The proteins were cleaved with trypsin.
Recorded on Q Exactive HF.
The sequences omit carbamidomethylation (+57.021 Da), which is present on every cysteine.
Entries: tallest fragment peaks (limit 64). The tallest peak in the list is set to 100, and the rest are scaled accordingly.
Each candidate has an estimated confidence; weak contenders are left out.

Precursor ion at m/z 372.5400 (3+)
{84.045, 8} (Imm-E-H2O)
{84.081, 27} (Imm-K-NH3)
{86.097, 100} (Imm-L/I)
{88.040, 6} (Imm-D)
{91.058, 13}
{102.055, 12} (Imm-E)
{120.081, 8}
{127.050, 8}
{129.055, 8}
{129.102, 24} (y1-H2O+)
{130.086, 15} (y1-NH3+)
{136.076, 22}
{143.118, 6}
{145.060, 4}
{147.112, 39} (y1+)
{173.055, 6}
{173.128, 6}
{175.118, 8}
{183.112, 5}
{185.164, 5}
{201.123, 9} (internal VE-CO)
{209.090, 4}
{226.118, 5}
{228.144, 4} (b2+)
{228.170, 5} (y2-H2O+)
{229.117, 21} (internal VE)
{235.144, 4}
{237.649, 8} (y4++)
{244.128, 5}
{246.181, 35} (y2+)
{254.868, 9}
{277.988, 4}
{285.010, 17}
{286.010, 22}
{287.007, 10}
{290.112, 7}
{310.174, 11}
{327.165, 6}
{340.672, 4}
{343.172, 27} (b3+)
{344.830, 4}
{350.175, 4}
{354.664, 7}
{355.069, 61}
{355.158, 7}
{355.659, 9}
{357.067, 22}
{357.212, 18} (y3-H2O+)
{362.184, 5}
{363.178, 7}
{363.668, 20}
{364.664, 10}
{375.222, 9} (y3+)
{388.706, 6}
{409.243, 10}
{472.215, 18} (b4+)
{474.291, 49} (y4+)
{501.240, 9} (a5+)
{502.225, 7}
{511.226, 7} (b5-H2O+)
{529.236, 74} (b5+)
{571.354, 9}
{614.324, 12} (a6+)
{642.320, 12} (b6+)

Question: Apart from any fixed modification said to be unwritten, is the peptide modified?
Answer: Nope.

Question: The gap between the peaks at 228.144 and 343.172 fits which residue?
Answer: The spacing of 115.028 matches aspartate (D), whose residue mass is 115.027.

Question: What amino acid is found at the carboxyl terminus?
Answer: Residue: lysine (K).

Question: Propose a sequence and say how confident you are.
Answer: RADEGIVEVK
Match probability: 99%

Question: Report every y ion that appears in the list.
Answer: y1, y2, y3 and y4.

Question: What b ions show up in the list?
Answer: b2, b3, b4, b5 and b6.

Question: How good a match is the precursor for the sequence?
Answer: Calculation gives m/z 372.5400, hence an error of -0.1 ppm.